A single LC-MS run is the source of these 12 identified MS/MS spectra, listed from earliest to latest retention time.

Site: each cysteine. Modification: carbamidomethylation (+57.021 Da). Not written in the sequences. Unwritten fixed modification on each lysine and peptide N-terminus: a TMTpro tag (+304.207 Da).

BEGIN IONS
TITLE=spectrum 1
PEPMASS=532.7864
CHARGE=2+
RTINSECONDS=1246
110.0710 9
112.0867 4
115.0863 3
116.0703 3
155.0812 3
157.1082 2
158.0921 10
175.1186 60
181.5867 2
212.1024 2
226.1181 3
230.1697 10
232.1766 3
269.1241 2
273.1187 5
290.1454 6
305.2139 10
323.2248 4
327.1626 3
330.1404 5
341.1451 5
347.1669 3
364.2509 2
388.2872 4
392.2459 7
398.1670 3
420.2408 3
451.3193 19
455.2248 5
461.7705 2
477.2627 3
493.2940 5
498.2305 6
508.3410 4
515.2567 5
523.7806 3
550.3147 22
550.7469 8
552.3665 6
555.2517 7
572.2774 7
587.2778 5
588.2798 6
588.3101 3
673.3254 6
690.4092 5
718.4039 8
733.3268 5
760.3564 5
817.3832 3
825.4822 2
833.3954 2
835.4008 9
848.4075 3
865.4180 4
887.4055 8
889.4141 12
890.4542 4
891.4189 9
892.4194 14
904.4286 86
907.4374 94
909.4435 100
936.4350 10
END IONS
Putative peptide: STGPAGDR
Estimated confidence: almost certain, 99%
Lower-ranked matches: none in contention
Molecular formula: C37[13C]7H74N12[15N]2O16; Monoisotopic mass: 1063.5583 Da; Precursor error: -0.0 ppm; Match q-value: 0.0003; Measured neutral mass: 1063.558 Da
Fragment assignments:
mz,ion
112.0867,immonium R-NH3
157.1082,y1-H2O
158.0921,y1-NH3
175.1186,y1
226.1181,internal GPA
273.1187,y2-NH3
290.1454,y2
305.2139,intact tag
330.1404,y3-NH3
341.1451,internal PAGD
347.1669,y3
364.2509,a1
392.2459,b1
493.2940,b2
498.2305,y5-NH3
515.2567,y5
523.7806,precursor-H2O^2
550.3147,b3
555.2517,y6-NH3
572.2774,y6
673.3254,y7
690.4092,a5
718.4039,b5
890.4542,b7

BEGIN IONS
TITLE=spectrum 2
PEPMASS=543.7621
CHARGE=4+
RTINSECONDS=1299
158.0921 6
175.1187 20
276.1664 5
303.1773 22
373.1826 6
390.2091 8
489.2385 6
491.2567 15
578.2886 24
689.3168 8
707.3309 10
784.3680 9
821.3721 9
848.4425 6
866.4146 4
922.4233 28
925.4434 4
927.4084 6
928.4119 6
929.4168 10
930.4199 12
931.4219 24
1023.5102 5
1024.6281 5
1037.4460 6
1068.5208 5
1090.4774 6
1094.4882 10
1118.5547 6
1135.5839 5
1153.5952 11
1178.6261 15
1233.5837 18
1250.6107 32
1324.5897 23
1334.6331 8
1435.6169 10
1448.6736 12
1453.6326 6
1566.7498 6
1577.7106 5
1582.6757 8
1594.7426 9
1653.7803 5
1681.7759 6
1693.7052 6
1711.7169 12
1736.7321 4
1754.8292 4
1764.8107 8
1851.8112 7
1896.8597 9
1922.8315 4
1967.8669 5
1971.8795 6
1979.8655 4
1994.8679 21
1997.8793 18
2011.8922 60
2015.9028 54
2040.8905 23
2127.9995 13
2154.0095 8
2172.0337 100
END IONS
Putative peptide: REEEMRDTNESTNTR
Estimated confidence: almost certain, 99%
Lower-ranked matches: none in contention
Molecular formula: C78[13C]7H143N27[15N]2O35S; Monoisotopic mass: 2171.0198 Da; Precursor error: -0.2 ppm; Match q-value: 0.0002; Measured neutral mass: 2171.019 Da
Fragment assignments:
mz,ion
158.0921,y1-NH3
175.1187,y1
276.1664,y2
373.1826,y3-NH3
390.2091,y3
489.2385,b9^3
491.2567,y4
578.2886,y5
689.3168,y6-H2O
707.3309,y6
821.3721,y7
848.4425,b4
922.4233,y8
1037.4460,y9
1118.5547,b6-NH3
1135.5839,b6
1233.5837,b7-NH3
1250.6107,b7
1324.5897,y11
1334.6331,b8-NH3
1435.6169,y12-H2O
1448.6736,b9-NH3
1453.6326,y12
1566.7498,a10
1577.7106,b10-NH3
1582.6757,y13
1594.7426,b10
1653.7803,a11
1681.7759,b11
1693.7052,y14-H2O
1711.7169,y14
1764.8107,b12-H2O
1896.8597,b13
2172.0337,precursor

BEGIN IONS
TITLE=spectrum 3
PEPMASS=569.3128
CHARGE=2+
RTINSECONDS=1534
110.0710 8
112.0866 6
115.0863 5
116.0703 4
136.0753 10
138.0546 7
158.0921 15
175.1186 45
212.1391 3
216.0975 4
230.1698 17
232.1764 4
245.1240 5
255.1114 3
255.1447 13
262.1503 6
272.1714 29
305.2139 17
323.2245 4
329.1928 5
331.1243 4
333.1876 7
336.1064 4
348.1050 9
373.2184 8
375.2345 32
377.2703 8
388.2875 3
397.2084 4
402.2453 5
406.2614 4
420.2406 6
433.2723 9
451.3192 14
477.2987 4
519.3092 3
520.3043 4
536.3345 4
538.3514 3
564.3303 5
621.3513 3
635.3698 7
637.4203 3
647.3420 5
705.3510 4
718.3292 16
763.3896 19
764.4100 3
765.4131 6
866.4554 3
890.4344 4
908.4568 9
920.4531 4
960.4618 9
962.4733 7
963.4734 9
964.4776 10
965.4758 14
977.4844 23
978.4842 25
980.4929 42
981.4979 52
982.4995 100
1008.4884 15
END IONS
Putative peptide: QSQDLSR
Estimated confidence: almost certain, 98%
Lower-ranked matches: none in contention
Molecular formula: C40[13C]7H81N13[15N]2O17; Monoisotopic mass: 1136.6110 Da; Precursor error: +0.0 ppm; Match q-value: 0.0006; Measured neutral mass: 1136.611 Da
Fragment assignments:
mz,ion
112.0866,immonium R-NH3
158.0921,y1-NH3
175.1186,y1
245.1240,y2-NH3
262.1503,y2
305.2139,intact tag
375.2345,y3
433.2723,b1
520.3043,b2
705.3510,y6
763.3896,b4

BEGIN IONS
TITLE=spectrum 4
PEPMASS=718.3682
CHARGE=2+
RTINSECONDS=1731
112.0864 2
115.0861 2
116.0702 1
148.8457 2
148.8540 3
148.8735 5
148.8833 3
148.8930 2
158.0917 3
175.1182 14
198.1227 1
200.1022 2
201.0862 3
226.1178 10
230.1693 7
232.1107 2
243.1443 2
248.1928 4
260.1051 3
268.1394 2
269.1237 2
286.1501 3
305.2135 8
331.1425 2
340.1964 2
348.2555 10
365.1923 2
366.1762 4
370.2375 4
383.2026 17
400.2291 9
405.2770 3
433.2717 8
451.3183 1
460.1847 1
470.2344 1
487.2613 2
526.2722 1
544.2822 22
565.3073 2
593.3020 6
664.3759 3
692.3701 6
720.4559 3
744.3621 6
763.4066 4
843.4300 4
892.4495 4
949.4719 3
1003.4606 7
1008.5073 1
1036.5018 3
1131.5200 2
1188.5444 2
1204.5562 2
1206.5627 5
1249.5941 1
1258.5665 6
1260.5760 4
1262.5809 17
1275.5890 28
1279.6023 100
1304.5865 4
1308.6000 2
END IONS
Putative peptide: QCVAEGSPQR
Estimated confidence: almost certain, 99%
Lower-ranked matches: none in contention
Molecular formula: C52[13C]7H99N17[15N]2O20S; Monoisotopic mass: 1434.7210 Da; Precursor error: +0.6 ppm; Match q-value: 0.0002; Measured neutral mass: 1434.722 Da
Fragment assignments:
mz,ion
112.0864,immonium R-NH3
158.0917,y1-NH3
175.1182,y1
286.1501,y2-NH3
305.2135,intact tag
331.1425,internal CVA
383.2026,y3-NH3
400.2291,y3
405.2770,a1
433.2717,b1
460.1847,internal CVAE
470.2344,y4-NH3
487.2613,y4
526.2722,y5-H2O
544.2822,y5
565.3073,a2
593.3020,b2
664.3759,a3
692.3701,b3
744.3621,y7
763.4066,b4
843.4300,y8
892.4495,b5
949.4719,b6
1003.4606,y9
1008.5073,a7
1036.5018,b7

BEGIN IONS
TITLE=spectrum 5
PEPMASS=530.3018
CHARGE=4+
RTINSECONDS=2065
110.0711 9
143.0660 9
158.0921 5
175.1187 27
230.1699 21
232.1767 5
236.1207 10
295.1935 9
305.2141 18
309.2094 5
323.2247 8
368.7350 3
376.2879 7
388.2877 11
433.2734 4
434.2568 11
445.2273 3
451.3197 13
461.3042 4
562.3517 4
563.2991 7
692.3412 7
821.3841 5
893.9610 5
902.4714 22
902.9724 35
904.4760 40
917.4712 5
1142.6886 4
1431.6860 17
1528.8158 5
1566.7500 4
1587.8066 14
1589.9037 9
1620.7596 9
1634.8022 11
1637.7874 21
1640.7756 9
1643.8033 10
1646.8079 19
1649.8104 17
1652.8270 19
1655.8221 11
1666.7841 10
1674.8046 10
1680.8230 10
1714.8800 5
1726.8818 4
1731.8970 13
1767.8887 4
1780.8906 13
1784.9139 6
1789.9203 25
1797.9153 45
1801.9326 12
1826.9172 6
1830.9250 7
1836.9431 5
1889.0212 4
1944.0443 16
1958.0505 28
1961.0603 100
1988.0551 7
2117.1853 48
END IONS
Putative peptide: EEEEKEKER
Estimated confidence: highly likely, 90%
Lower-ranked matches: none in contention
Molecular formula: C72[13C]21H155N17[15N]6O31; Monoisotopic mass: 2117.1786 Da; Precursor error: -0.2 ppm; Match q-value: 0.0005; Measured neutral mass: 2117.178 Da
Fragment assignments:
mz,ion
158.0921,y1-NH3
175.1187,y1
305.2141,intact tag
368.7350,y3^2
433.2734,y5^3
434.2568,b1
563.2991,b2
692.3412,b3
821.3841,b4

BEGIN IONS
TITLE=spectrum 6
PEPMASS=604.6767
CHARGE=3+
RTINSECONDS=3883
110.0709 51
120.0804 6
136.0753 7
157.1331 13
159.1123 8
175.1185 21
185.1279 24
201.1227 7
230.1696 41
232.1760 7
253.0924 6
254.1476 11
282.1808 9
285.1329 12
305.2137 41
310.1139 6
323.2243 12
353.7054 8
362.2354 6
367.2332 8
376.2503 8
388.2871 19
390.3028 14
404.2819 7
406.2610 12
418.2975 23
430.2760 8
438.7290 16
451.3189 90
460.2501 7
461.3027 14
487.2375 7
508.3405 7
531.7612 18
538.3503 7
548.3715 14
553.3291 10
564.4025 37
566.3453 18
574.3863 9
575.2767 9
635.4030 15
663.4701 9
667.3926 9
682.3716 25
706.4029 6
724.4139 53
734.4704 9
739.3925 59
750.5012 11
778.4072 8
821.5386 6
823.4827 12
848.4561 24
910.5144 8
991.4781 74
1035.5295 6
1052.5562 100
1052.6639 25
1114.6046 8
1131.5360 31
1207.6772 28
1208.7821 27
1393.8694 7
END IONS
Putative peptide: TFEGHDASVLK
Estimated confidence: almost certain, 99%
Lower-ranked matches: none in contention
Molecular formula: C69[13C]14H132N16[15N]4O24; Monoisotopic mass: 1811.0074 Da; Precursor error: +0.5 ppm; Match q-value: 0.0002; Measured neutral mass: 1811.008 Da
Fragment assignments:
mz,ion
110.0709,immonium H
120.0804,immonium F
305.2137,intact tag
310.1139,internal GHD
406.2610,b1
438.7290,b5^2
451.3189,y1
487.2375,b6-H2O^2
531.7612,b7^2
553.3291,b2
564.4025,y2
575.2767,b8^2
663.4701,y3
682.3716,b3
739.3925,b4
750.5012,y4
821.5386,y5
991.4781,b6
1131.5360,b8-H2O

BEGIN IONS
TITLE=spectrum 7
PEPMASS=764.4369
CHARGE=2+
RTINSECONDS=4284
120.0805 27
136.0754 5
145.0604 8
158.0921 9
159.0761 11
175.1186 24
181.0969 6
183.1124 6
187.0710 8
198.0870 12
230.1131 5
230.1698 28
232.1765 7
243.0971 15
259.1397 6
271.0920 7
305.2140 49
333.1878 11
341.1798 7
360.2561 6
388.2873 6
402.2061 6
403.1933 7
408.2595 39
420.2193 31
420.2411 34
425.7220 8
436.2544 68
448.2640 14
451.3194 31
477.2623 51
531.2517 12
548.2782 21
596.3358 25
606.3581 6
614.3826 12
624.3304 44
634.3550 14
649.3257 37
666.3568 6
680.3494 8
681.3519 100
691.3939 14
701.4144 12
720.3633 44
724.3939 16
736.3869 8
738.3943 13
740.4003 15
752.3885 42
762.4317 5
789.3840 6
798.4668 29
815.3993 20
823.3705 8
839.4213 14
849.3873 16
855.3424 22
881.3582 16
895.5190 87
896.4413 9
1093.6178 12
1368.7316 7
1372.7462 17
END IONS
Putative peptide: TAVDAWEK
Estimated confidence: highly likely, 90%
Lower-ranked matches: none in contention
Molecular formula: C57[13C]14H112N12[15N]4O20; Monoisotopic mass: 1526.8590 Da; Precursor error: +0.2 ppm; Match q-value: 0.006; Measured neutral mass: 1526.859 Da
Fragment assignments:
mz,ion
305.2140,intact tag
451.3194,y1
691.3939,b4
762.4317,b5

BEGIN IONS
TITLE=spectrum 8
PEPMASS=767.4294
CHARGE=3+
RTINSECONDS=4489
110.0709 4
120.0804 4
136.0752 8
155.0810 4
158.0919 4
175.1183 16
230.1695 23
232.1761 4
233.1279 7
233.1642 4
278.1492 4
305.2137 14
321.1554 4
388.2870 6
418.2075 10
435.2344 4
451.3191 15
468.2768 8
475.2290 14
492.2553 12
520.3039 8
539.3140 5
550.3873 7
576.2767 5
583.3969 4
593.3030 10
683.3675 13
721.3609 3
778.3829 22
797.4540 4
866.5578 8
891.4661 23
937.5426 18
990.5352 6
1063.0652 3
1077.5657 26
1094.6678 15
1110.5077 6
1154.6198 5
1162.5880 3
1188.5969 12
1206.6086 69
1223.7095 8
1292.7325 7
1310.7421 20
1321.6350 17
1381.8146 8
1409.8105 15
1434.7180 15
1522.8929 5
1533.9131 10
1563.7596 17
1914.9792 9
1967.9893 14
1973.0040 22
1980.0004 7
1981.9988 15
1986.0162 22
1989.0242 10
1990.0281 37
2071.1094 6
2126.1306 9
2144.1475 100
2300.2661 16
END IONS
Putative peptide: KELDESVLGQTGPYR
Estimated confidence: almost certain, 99%
Lower-ranked matches: none in contention
Molecular formula: C89[13C]14H168N22[15N]4O32; Monoisotopic mass: 2299.2669 Da; Precursor error: -0.2 ppm; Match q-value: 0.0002; Measured neutral mass: 2299.266 Da
Fragment assignments:
mz,ion
136.0752,immonium Y
155.0810,internal GP
158.0919,y1-NH3
175.1183,y1
305.2137,intact tag
321.1554,y2-NH3
418.2075,y3-NH3
435.2344,y3
475.2290,y4-NH3
492.2553,y4
576.2767,y5-NH3
593.3030,y5
721.3609,y6
778.3829,y7
866.5578,b2
891.4661,y8
990.5352,y9
1077.5657,y10
1094.6678,b4
1188.5969,y11-H2O
1206.6086,y11
1223.7095,b5
1292.7325,b6-H2O
1310.7421,b6
1321.6350,y12
1381.8146,a7
1409.8105,b7
1434.7180,y13
1522.8929,b8
1563.7596,y14
2300.2661,precursor

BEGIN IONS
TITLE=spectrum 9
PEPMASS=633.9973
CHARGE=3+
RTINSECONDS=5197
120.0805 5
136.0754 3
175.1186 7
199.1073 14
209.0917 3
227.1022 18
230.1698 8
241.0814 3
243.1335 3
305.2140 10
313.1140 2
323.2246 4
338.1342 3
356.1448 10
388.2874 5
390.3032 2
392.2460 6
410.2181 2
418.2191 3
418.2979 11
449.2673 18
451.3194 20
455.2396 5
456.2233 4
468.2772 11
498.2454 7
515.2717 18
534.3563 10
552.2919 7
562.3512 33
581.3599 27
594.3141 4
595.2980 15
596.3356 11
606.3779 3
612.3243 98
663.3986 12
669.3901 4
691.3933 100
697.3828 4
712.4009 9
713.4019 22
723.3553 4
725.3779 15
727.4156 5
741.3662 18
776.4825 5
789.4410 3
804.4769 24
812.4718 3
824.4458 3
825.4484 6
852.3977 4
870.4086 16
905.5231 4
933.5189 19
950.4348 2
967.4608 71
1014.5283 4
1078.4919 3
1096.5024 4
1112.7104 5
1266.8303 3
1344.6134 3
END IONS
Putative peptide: SGLELEPEEPPGWR
Estimated confidence: almost certain, 99%
Lower-ranked matches: none in contention
Molecular formula: C79[13C]7H131N19[15N]2O27; Monoisotopic mass: 1898.9699 Da; Precursor error: +0.1 ppm; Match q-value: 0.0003; Measured neutral mass: 1898.970 Da
Fragment assignments:
mz,ion
175.1186,y1
199.1073,internal EP-CO
209.0917,internal EP-H2O
227.1022,internal EP
243.1335,internal LE
305.2140,intact tag
338.1342,internal EPE-H2O
356.1448,internal EPE
392.2460,b1
418.2191,y3
449.2673,b2
498.2454,y4-NH3
515.2717,y4
534.3563,a3
562.3512,b3
595.2980,y5-NH3
612.3243,y5
663.3986,a4
691.3933,b4
723.3553,y6-H2O
741.3662,y6
776.4825,a5
804.4769,b5
852.3977,y7-H2O
870.4086,y7
905.5231,a6
933.5189,b6
950.4348,y8-NH3
967.4608,y8
1078.4919,y9-H2O
1096.5024,y9

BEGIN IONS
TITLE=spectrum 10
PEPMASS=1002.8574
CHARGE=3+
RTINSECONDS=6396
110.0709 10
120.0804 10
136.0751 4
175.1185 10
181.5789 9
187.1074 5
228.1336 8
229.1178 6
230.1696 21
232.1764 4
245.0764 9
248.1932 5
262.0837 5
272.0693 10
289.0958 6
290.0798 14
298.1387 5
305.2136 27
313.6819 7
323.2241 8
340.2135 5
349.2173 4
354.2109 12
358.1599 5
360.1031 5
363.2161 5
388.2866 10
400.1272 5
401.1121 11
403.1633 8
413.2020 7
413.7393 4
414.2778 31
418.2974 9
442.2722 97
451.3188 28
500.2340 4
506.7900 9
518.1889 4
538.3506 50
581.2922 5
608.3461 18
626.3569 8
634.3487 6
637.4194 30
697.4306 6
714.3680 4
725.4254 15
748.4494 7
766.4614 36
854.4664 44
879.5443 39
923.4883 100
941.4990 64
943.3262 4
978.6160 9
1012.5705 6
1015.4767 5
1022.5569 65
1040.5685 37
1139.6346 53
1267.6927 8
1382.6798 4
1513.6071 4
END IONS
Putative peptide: HPSVESVVQCEIDEDVIEVSK
Estimated confidence: almost certain, 99%
Lower-ranked matches: none in contention
Molecular formula: C117[13C]14H214N28[15N]4O45S; Monoisotopic mass: 3005.5513 Da; Precursor error: -0.3 ppm; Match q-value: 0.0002; Measured neutral mass: 3005.550 Da
Fragment assignments:
mz,ion
110.0709,immonium H
187.1074,internal SV
228.1336,internal VQ
229.1178,internal VE
245.0764,internal DE
262.0837,internal CE-CO
272.0693,internal CE-H2O
289.0958,internal QC
290.0798,internal CE
305.2136,intact tag
313.6819,b3^2
354.2109,b4-H2O^2
358.1599,internal EID
360.1031,internal DED
363.2161,b4^2
403.1633,internal CEI
413.2020,internal PSVE
414.2778,a1
442.2722,b1
451.3188,y1
500.2340,internal PSVES
518.1889,internal CEID
538.3506,y2
608.3461,b3-H2O
626.3569,b3
634.3487,b9^2
637.4194,y3
697.4306,a4
714.3680,b10^2
725.4254,b4
748.4494,y4-H2O
766.4614,y4
854.4664,b5
879.5443,y5
923.4883,b6-H2O
941.4990,b6
978.6160,y6
1012.5705,a7
1022.5569,b7-H2O
1040.5685,b7
1139.6346,b8
1267.6927,b9

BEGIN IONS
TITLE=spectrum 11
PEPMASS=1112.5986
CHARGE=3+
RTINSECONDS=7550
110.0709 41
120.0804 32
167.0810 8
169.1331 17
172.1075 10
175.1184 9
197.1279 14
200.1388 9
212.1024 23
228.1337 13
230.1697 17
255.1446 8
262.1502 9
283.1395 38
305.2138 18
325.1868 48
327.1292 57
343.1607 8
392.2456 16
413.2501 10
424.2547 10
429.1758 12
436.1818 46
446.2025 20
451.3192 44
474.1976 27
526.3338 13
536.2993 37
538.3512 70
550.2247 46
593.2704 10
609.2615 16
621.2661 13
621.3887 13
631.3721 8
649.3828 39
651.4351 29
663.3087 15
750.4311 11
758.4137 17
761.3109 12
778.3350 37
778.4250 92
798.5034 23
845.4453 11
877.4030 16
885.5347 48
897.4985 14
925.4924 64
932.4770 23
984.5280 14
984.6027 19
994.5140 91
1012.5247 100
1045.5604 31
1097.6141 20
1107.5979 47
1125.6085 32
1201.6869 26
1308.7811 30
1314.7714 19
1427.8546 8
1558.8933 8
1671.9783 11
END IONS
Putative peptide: SGSLEFSIPGQPNDFFPVQVSFISK
Estimated confidence: almost certain, 99%
Lower-ranked matches: none in contention
Molecular formula: C143[13C]14H237N31[15N]4O44; Monoisotopic mass: 3334.7735 Da; Precursor error: +0.1 ppm; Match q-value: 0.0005; Measured neutral mass: 3334.774 Da
Fragment assignments:
mz,ion
120.0804,immonium F
169.1331,internal PV-CO
197.1279,internal PV
200.1388,internal VQ-CO
212.1024,internal PN
228.1337,internal VQ
283.1395,internal PGQ
305.2138,intact tag
325.1868,internal PVQ
327.1292,internal PND
392.2456,b1
424.2547,internal PVQV
451.3192,y1
474.1976,internal PNDF
536.2993,b3
538.3512,y2
609.2615,internal PGQPND
621.2661,internal PNDFF
621.3887,a4
631.3721,b4-H2O
649.3828,b4
651.4351,y3
750.4311,a5
778.4250,b5
798.5034,y4
885.5347,y5
897.4985,a6
925.4924,b6
984.5280,a7
984.6027,y6
994.5140,b7-H2O
1012.5247,b7
1097.6141,a8
1107.5979,b8-H2O
1125.6085,b8
1308.7811,y9

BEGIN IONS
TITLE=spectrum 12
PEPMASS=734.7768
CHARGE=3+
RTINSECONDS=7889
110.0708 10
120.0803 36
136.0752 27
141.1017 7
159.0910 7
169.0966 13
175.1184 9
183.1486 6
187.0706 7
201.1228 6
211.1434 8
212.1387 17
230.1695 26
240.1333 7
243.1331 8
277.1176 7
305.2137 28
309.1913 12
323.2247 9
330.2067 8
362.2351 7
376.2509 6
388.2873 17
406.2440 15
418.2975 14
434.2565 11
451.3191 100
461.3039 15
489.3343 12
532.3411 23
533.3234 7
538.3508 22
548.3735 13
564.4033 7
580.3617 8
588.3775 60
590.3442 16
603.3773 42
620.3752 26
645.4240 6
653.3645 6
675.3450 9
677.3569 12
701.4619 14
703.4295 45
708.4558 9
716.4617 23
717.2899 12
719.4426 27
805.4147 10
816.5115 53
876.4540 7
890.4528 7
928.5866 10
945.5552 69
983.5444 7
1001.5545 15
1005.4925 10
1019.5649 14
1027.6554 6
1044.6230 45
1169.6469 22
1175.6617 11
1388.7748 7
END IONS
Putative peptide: EVGLLEVMVNLLHK
Estimated confidence: almost certain, 99%
Lower-ranked matches: none in contention
Molecular formula: C88[13C]14H174N20[15N]4O26S; Monoisotopic mass: 2201.3103 Da; Precursor error: -0.8 ppm; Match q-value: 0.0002; Measured neutral mass: 2201.309 Da
Fragment assignments:
mz,ion
110.0708,immonium H
243.1331,internal LE
305.2137,intact tag
434.2565,b1
451.3191,y1
533.3234,b2
588.3775,y2
590.3442,b3
701.4619,y3
703.4295,b4
816.5115,b5
928.5866,y5
945.5552,b6
1027.6554,y6
1044.6230,b7
1175.6617,b8
1388.7748,b10

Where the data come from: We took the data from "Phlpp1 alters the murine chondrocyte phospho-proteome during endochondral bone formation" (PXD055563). The biological material was derived from Mus musculus. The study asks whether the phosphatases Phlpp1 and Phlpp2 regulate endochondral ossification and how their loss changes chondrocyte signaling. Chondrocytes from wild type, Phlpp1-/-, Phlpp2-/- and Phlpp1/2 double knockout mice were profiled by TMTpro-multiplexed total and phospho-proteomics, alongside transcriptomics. Conditions of this sample: material: chondrocytes; extract: total protein (unenriched); fraction: 03. Proteolysis: trypsin. The mass spectrometer was Orbitrap Fusion Lumos.